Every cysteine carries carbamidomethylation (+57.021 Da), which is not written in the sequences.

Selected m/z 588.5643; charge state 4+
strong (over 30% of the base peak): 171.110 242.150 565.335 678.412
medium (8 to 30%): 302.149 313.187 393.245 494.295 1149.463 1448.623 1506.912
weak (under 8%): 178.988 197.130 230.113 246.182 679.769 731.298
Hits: {"AVAAVSM(ox)LAHYLSDDLLATFVK": 0.90}
Mods: oxidation on M7
Calculated monoisotopic mass: 2350.2243 Da
Mass error: +1.6 ppm
Bond coverage: 8 of 21
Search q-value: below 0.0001
Protein's organism: Sordaria macrospora
Measured neutral mass: 2350.228 Da
Peak assignments: 246.182: y2, 393.245: y3, 197.130: y3²⁺, 494.295: y4, 565.335: y5, 678.412: y6, 171.110: b2, 242.150: b3, 313.187: b4

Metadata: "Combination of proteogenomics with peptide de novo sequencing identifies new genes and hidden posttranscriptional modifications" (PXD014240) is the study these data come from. Sample organism: Sordaria macrospora. Sample conditions: strain: R19027 (wild type); genotype: wild type; genome: PRJNA391581; material: mycelium; time: 7 days; medium: BMM liquid medium; method: trypsin digestion, pH 8. Digestion enzyme: trypsin.